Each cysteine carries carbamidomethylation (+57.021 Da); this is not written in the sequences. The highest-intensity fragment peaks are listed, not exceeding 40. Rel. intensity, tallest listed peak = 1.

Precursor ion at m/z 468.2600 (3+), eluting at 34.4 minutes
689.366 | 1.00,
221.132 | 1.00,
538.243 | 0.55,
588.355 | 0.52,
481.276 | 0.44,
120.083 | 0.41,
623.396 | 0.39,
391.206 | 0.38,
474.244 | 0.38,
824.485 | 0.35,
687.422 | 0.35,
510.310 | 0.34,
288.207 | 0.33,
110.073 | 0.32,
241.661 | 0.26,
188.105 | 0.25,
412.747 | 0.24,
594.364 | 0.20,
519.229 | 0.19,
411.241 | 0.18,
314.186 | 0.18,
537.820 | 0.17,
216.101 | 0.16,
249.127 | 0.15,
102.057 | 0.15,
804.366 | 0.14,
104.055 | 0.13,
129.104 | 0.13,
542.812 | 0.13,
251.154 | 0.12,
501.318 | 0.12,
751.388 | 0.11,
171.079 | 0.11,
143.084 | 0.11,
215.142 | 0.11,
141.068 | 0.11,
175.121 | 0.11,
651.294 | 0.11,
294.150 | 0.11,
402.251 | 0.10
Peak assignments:
- 102.057: imm(E)
- 104.055: imm(M)
- 129.104: y1-H2O
- 294.150: y2
- 314.186: b3
- 411.241: b4
- 474.244: y4-CH4SO
- 510.310: b5
- 538.243: y4
- 623.396: b6
Putative peptide: KANPVILEPM(+15.99)M(+15.99)K
Reliability: very high
Molecular formula: C61H107N15O18S2; Calculated mass: 1401.7360 Da; Precursor error: +15.8 ppm; Backbone bonds with an ion: 6 of 11; Precursor neutral mass: 1401.758 Da; Order not shown by the fragments: K1-N3, L7-E8, P9-M10, M11-K12
Looks chimeric with: NTLIHHVSVINR (3+), giving y1 175.121, b2 216.101, y3 402.251, y4 501.318, y5 588.355, y6 687.422, y7 824.485

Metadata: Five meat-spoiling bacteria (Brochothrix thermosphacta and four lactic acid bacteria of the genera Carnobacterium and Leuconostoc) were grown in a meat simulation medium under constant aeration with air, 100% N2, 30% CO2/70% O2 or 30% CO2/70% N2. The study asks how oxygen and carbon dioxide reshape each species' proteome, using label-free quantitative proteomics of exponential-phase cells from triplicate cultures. Sample conditions: material: bacterial cells; medium: meat simulation medium; time: exponential growth phase. The enzyme used for digestion was trypsin. Recorded with HCD fragmentation (instrument: Q Exactive HF-X).